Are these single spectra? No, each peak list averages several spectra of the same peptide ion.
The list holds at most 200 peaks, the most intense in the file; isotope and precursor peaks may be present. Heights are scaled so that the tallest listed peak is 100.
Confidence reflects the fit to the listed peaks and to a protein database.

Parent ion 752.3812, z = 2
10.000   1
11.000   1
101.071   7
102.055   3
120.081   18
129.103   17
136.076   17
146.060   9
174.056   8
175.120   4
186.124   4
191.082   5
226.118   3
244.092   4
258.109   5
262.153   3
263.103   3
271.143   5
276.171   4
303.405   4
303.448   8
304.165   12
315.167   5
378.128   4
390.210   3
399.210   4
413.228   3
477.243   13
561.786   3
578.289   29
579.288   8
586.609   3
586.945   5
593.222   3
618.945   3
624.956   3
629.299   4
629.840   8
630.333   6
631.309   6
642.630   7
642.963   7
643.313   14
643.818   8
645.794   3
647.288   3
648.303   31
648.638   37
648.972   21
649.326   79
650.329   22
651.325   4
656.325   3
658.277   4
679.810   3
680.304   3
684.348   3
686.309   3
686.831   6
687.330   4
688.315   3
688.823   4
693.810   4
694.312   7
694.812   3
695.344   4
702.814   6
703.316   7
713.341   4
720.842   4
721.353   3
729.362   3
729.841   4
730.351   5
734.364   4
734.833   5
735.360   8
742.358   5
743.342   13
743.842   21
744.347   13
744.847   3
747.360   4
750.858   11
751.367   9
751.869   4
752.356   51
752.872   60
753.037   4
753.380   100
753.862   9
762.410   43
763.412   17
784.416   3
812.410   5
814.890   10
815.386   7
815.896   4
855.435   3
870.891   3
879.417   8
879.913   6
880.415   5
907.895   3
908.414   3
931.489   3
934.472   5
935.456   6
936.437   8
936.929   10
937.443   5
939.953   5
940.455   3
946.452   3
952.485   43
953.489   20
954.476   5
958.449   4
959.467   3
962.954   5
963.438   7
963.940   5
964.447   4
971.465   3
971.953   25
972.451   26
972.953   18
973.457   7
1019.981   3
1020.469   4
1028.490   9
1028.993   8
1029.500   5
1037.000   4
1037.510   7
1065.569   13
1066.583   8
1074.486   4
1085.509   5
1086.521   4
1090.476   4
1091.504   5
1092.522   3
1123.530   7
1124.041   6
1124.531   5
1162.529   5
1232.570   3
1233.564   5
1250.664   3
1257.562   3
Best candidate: QENALWLATSQSR (confidence 99%)
PTMs: none
Chemical formula: C64H102N20O22
Explained intensity: 19%
Backbone bonds with an ion: 8 of 12
Protein: Uncharacterized protein YncE (yncE, P76116)
Protein positions: 51-63
Stretches of unproven order: Q1-E2, N3-W6
Ions assigned: 101.071 [a1]; 102.055 [imm E]; 175.120 [y1]; 258.109 [b2]; 262.153 [y2]; 390.210 [y3]; 477.243 [y4]; 578.289 [y5]; 579.288 [y5 13C]; 631.309 [y6-H2O]; 649.326 [y6]; 650.329 [y6 13C]; 651.325 [y6 13C2]; 742.358 [b6]; 762.410 [y7]; 763.412 [y7 13C]; 855.435 [b7]

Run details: Sample source (organism): Escherichia coli. Dissociation method: HCD.